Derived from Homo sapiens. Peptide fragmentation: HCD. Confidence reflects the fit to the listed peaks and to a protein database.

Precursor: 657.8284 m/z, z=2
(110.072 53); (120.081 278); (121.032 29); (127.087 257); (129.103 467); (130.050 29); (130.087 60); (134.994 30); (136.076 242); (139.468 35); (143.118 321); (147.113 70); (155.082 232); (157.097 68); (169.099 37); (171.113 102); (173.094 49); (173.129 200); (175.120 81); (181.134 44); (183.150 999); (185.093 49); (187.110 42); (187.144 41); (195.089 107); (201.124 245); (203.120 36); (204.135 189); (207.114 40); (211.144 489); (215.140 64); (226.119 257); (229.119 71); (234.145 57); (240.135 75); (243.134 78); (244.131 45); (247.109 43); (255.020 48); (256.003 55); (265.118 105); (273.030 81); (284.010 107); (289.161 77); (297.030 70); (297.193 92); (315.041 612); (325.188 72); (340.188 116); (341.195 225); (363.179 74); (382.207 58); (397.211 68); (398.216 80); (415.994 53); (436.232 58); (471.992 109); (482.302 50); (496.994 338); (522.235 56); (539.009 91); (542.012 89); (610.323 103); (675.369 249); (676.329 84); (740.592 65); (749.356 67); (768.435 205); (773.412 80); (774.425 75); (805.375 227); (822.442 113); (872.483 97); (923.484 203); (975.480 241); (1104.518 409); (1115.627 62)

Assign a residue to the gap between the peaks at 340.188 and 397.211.
The interval measures 57.023 and matches glycine (G), residue mass 57.021.

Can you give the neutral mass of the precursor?
1313.642 Da, calculated as (m/z − 1.00728) × 2.

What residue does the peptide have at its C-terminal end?
Lysine, K.

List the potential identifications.
PIEGLEFMGHGK
P(correct): 0.99
Close rivals: -

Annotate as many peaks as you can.
a_2 (183.150) | b_2 (211.144) | y_1-H2O (129.103) | y_10 (1104.518) | immonium F (120.081) | y_9 (975.480) | y_7 (805.375) | y_3 (341.195) | y_2 (204.135) | b_3 (340.188) | y_6 (676.329) | y_4 (398.216) | y_1 (147.113) | b_4 (397.211) | y_1-NH3 (130.087) | immonium H (110.072) | y_2-NH3 (187.110)

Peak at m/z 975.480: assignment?
The annotation at m/z 975.480 is y_9, which stands for the last 9 residues (GLEFMGHGK), charge 1+.

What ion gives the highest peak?
m/z 183.150 is due to a_2, that is, the first 2 residues (PI), charge 1+, minus CO.

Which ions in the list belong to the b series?
b2, b3 and b4.